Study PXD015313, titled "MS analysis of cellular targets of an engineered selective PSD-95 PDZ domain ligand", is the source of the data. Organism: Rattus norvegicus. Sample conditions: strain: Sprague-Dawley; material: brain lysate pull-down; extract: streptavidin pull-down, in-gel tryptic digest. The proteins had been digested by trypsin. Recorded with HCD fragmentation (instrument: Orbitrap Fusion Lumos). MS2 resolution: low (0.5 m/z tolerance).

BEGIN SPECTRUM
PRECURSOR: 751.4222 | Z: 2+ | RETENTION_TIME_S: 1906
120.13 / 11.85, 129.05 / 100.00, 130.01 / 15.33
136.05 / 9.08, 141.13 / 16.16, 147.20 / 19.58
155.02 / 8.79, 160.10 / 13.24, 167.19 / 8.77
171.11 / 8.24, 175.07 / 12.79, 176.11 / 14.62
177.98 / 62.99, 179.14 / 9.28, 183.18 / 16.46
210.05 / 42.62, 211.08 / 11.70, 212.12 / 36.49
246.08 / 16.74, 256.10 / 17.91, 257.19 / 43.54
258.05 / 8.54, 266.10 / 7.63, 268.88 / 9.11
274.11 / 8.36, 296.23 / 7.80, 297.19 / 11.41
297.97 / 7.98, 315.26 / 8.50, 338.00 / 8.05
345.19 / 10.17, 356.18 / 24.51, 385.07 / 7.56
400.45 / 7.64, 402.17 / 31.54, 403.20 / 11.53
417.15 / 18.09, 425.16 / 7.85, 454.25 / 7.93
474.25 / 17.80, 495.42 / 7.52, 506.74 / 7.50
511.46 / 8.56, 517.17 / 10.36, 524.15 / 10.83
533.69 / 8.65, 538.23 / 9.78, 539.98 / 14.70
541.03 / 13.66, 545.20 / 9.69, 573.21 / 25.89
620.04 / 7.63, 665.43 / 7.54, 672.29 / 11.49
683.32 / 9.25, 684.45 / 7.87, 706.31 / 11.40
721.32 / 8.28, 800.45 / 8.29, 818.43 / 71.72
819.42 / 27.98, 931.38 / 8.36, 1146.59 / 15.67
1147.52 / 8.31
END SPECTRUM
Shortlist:
1) [Carbamidomethyl]-AKVNTIPGFDGVVK (tentative, 60%)
2) AK[Carbamidomethyl]VNTIPGFDGVVK (doubtful, 20%)
Too few site-determining ions to place the modification firmly.
Protein's organism: Rattus norvegicus | Precursor neutral mass: 1500.830 Da
Labelled peaks, assuming the first:
ion	m/z
immonium F	120.13
b1	129.05
y1	147.20
y2	246.08
b2	257.19
y3	345.19
b3	356.18
y4	402.17
y4 isotope	403.20
y5 or y10++	517.17
y7	721.32
y8-H2O	800.45
y8	818.43
y8 isotope	819.42
y9	931.38
y11	1146.59
y11 isotope	1147.52